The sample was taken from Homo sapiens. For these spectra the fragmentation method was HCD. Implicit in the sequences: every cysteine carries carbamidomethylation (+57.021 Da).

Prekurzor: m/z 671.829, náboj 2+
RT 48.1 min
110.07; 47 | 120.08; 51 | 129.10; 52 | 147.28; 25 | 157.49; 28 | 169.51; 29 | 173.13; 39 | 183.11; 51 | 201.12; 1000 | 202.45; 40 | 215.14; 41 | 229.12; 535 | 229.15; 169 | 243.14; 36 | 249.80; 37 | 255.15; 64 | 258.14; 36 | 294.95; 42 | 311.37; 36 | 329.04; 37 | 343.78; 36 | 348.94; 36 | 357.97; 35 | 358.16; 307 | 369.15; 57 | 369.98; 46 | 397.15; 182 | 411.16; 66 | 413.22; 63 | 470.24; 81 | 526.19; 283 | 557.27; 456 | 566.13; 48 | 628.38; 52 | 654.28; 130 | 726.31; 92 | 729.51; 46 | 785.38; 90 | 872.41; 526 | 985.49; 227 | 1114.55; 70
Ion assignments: 413.22 [y(3)+ +HEK] | 470.24 [y(4)+ +G] | 557.27 [y(5)+ +S] | 785.38 [y(7)+ +LD] | 872.41 [y(8)+ +S] | 985.49 [y(9)+ +I] | 1114.55 [y(10)+ +E] | 229.12 [b(2)+ +N(+0.98)L] | 358.16 [b(3)+ +E] | 129.10 [y(1)-H2O+] | 258.14 [y(2)-H2O+] | 654.28 [y(6)-H2O+] | 201.12 [a(2)+] | 215.14 [LE-CO internal] | 243.14 [LE internal] | 397.15 [DSGH internal] | 110.07 [immonium H]
Putative peptide: N(+0.98)LEISLDSGHEK [0.99]
Theoretical neutral mass: 1341.6412 Da; Matched intensity: 73%; Bonds covered: 7 of 11; Protein: Putative high affinity immunoglobulin gamma Fc receptor IB (FCGR1BP, Q92637); Measured neutral mass: 1341.643 Da